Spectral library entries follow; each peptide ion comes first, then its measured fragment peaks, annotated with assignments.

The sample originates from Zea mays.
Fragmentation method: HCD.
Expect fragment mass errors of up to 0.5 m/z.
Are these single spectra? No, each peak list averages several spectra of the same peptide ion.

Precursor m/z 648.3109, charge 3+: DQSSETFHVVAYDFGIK
120.1	0.457 <immonium F>,
147.1	0.406 <y1>,
210.1	0.112,
227.1	0.416 <b2-NH3>,
228.1	0.080,
260.2	0.154 <y2>,
286.0	0.133,
386.1	0.133,
387.1	0.149,
464.2	0.705 <y4>,
465.2	0.182 <y4 isotope>,
497.1	0.104 <y9-H2O 2+>,
602.3	0.125,
671.3	0.094,
689.2	0.324,
690.2	0.147,
766.6	0.118,
789.3	0.132,
807.0	0.396 <y14 2+>,
841.6	0.207,
850.6	1.000 <y15 2+>,
912.4	0.709 <y8>,
913.5	0.393 <y8 isotope>,
914.4	0.086,
1011.5	0.375 <y9>,
1012.6	0.225 <y9 isotope>,
1148.5	0.218 <y10>
Probability correct: 99%

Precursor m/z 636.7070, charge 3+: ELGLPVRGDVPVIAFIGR
169.2	0.179,
175.2	0.072 <y1>,
215.2	0.265 <a2 or y2-NH3>,
225.2	0.138 <b2-H2O>,
300.2	0.090 <b3>,
345.3	0.062 <y3>,
361.3	0.047,
367.3	0.058,
492.4	0.220 <y4>,
493.4	0.057 <y4 isotope>,
525.3	0.121,
526.4	0.048,
563.4	0.410 <y5>,
564.4	0.108 <y5 isotope>,
624.4	0.082,
676.5	0.489 <y6>,
677.5	0.156 <y6 isotope>,
739.8	0.053,
748.8	1.000 <y14 2+>,
749.6	0.163,
775.6	0.123 <y7>,
776.6	0.086,
820.6	0.063,
833.8	0.704 <y16 2+>,
834.7	0.145,
872.7	0.227 <y8>,
873.7	0.109 <y8 isotope>,
919.6	0.245 <b9-H2O>,
920.6	0.119 <b9-H2O isotope>,
937.6	0.224 <b9>,
938.6	0.095 <b9 isotope>,
971.7	0.068 <y9>,
1018.7	0.265 <b10-H2O>,
1019.7	0.108 <b10-H2O isotope>,
1036.6	0.146 <b10>,
1037.7	0.065 <b10 isotope>,
1186.8	0.047,
1214.8	0.086 <b12-H2O>,
1215.7	0.054,
1232.8	0.070 <b12>
Probability correct: 99%

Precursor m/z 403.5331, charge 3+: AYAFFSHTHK
129.5	0.127,
130.5	0.032,
136.0	1.000 <immonium Y>,
137.2	0.106,
138.1	0.063,
147.1	0.095 <y1>,
156.1	0.032,
159.1	0.034,
175.2	0.099,
176.2	0.032,
191.1	0.219,
201.2	0.038,
207.2	0.383 <a2>,
219.2	0.068,
225.1	0.038,
235.2	0.089 <b2>,
239.2	0.104,
253.1	0.063,
266.2	0.079 <y2-H2O>,
267.2	0.079,
284.2	0.090 <y2>,
288.3	0.041 <b3-H2O>,
306.2	0.030 <b3>,
324.2	0.037,
326.1	0.048,
367.2	0.041 <y3-H2O>,
378.7	0.034,
385.3	0.076 <y3>,
473.3	0.039,
481.3	0.035,
504.3	0.030 <y4-H2O>,
514.4	0.039,
522.3	0.036 <y4>,
591.4	0.046 <y5-H2O>,
592.4	0.040,
609.4	0.103 <y5>,
610.4	0.050 <y5 isotope>,
738.5	0.047 <y6-H2O>,
756.5	0.111 <y6>,
757.5	0.039 <y6 isotope>
Probability correct: 99%

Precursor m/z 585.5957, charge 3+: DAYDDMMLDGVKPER
129.4	0.198,
136.0	1.000 <immonium Y>,
141.1	0.130,
159.1	0.489 <a2>,
175.2	0.242 <y1>,
185.2	0.092,
187.1	0.171 <b2>,
226.2	0.167,
251.2	0.094,
279.2	0.103,
304.2	0.086 <y2>,
311.3	0.110,
317.2	0.103,
362.1	0.203,
394.2	0.209,
400.6	0.106 <y7 2+>,
401.3	0.411 <y3>,
457.4	0.159 <y8 2+>,
493.3	0.095,
523.0	0.308 <y9 2+>,
529.4	0.241 <y4>,
577.3	0.132,
588.5	0.254 <y10 2+>,
628.5	0.091 <y5>,
646.0	0.309 <y11 2+>,
669.8	0.370,
670.5	0.163,
685.5	0.542 <y6>,
686.5	0.140 <y6 isotope>,
703.6	0.544 <y12 2+>,
785.0	0.289 <y13 2+>,
800.5	0.477 <y7>,
801.5	0.138 <y7 isotope>,
852.5	0.104,
853.6	0.106,
913.6	0.450 <y8>,
914.7	0.144 <y8 isotope>,
999.5	0.101,
1000.6	0.159,
1044.6	0.212 <y9>
Probability correct: 99%